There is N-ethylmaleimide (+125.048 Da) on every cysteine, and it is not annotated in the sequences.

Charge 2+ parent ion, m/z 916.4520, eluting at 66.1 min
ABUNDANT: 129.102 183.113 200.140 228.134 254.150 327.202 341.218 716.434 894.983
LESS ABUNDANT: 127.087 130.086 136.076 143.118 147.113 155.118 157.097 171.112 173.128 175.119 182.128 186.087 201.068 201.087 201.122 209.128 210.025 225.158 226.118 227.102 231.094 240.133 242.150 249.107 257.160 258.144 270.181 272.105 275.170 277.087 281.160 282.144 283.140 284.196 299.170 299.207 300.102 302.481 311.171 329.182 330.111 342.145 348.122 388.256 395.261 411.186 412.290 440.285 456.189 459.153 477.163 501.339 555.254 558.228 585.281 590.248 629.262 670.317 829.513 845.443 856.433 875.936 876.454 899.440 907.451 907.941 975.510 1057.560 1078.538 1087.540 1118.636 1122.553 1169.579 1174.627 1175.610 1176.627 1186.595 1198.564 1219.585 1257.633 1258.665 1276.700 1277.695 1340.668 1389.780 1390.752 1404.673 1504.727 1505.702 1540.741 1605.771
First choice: QVAEM[+15.9949]AECIGSALIQK - 99%
Elemental formula: C77H130N20O27S2 | Mass error: +2.1 ppm | Bond coverage: 12 of 15 | Protein match: Long-chain-fatty-acid--CoA ligase 1 (Acsl1, P18163) | Order not shown by the fragments: Q1-V2, G10-A12
Fragment annotation:
129.102	y1-H2O
130.086	y1-NH3
147.113	y1
200.140	a2
228.134	b2
257.160	y2-H2O
258.144	y2-NH3
275.170	y2
281.160	b3-H2O
282.144	b3-NH3
299.170	b3
329.182	int(IGSA)
330.111	int(AEM[+15.9949]-H2O)
348.122	int(AEM[+15.9949])
388.256	y3
411.186	b4-NH3
477.163	int(EM[+15.9949]AE)
501.339	y4
558.228	b5-NH3
629.262	b6-NH3
716.434	y7
829.513	y8
907.451	parent-H2O++
907.941	parent-NH3++
1057.560	y9
1169.579	y10-NH3
1186.595	y10
1257.633	y11
1404.673	y12

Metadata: This sample is of Rattus norvegicus origin. Conditions of this sample: material: cardiac mitochondria; treatment: ex vivo ischemia-reperfusion; medium: hyperglycemic Krebs-Henseleit buffer. Protease for the digest: trypsin. Acquisition instrument: Q Exactive HF.